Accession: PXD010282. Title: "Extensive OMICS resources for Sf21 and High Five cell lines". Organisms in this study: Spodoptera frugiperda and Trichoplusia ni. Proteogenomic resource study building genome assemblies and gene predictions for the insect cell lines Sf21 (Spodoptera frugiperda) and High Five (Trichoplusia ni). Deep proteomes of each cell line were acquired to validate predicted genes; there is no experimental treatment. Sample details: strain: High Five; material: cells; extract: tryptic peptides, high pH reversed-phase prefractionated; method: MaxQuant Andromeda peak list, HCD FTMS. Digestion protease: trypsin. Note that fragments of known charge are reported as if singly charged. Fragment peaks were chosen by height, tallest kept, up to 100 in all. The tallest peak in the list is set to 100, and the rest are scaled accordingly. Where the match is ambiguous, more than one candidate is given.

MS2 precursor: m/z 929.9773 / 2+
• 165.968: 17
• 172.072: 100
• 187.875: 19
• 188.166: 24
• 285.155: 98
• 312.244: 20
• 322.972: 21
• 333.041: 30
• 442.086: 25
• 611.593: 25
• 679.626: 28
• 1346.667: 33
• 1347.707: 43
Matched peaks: 1346.67 = y12; 172.07 = b2 +GN; 285.16 = b3 +I
Interpretation: GNIIDPM[Oxidation]DVIEGITLDK
ID confidence: 60%